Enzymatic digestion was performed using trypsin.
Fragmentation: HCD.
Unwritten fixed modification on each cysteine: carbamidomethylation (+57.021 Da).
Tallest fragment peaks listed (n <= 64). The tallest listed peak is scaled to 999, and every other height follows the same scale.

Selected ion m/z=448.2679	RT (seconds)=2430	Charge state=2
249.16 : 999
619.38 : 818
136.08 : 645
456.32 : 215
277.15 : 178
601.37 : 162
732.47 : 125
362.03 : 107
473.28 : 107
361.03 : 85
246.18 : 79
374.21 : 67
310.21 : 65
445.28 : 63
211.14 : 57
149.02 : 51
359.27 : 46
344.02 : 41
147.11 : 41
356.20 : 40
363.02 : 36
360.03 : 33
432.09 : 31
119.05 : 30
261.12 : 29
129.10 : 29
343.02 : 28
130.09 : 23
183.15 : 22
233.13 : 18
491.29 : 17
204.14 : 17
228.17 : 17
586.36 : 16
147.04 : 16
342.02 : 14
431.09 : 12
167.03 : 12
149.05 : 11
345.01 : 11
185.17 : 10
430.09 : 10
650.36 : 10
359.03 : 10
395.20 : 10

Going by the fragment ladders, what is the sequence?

With m/z 448.2679 and charge 2+, the precursor has a neutral mass of 894.521 Da.

y ladder from the C-terminus, baseline water + proton = 19.018:
y1 147.11: +128.09 = K
y2 246.18: +99.07 = V
y3 359.27: +113.09 = L/I
y4 456.32: +97.05 = P
y5 619.38: +163.06 = Y
y6 732.47: +113.09 = L/I
From the last y ion to the intact peptide (MH+): 163.06 = Y

Beginning at a proton (1.007), read the b ions from the N-terminus:
b2 277.15: +276.14 = possibly L/I + Y
b(n) 650.36: +373.21 = a stretch that the mass alone does not identify
Between the last b ion and the whole peptide (MH+ - H2O): 227.16 = possibly A + R, or K + V

The peptide that matches is YIYPLVK, with a calculated mass of 894.521 Da. Telling L from I takes more than these masses.

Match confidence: high, 99%
What each peak is:
| m/z | ion |
|---|---|
| 147.11 | y1 |
| 246.18 | y2 |
| 359.27 | y3 |
| 456.32 | y4 |
| 619.38 | y5 |
| 732.47 | y6 |
| 277.15 | b2 |
| 650.36 | b5 |
| 129.10 | y1-H2O |
| 130.09 | y1-NH3 |
| 228.17 | y2-H2O |
| 249.16 | a2 |
| 183.15 | int. PL-CO |
| 211.14 | int. PL |
| 233.13 | int. YP-CO |
| 261.12 | int. YP |
| 310.21 | int. PLV |
| 374.21 | int. IYP |
| 473.28 | int. YPLV |
| 136.08 | Imm-Y |